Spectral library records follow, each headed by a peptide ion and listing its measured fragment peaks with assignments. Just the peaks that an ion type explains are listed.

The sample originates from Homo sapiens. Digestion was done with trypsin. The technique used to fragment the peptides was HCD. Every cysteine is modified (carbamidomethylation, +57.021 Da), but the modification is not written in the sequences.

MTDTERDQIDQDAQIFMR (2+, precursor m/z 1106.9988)
104.053 5 immonium M
175.118 31 y1
289.132 8 y2-NH3
306.159 5 y2
436.200 12 y3-NH3
453.226 13 y3
566.311 7 y4
734.313 7 b6
765.405 100 y6
818.395 24 y13(2+)
849.337 33 b7
880.433 8 y7
933.440 68 y15(2+)
977.392 6 b8
991.459 13 y8-NH3
1008.489 77 y8
1090.476 11 b9
1097.993 22 precursor-H2O(2+)
1098.491 45 precursor-NH3(2+)
1123.514 15 y9
1205.506 72 b10
1236.598 10 y10
1347.631 7 y11-NH3
1364.658 21 y11
1448.589 46 b12
1479.682 10 y12
1647.674 6 b14
Confidence: 0.99

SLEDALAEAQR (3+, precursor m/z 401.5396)
102.055 26 immonium E
173.092 17 internal AE-CO
173.129 67 a2
175.119 46 y1
183.077 8 internal AE-H2O
183.112 6 b2-H2O
200.103 7 internal AQ
201.087 18 internal AE
201.123 73 b2
243.133 8 internal LE
245.077 13 internal ED
286.151 20 y2-NH3
298.105 7 internal EDA-H2O
303.178 19 y2
316.114 13 internal EDA
330.165 6 b3
357.187 10 y3-NH3
358.160 7 internal LED
374.215 88 y3
427.183 12 b4-H2O
445.193 13 b4
485.247 20 y4-H2O
488.237 8 a5
498.219 23 b5-H2O
503.257 93 y4
516.231 23 b5
574.294 100 y5
687.378 9 y6
Confidence: 0.99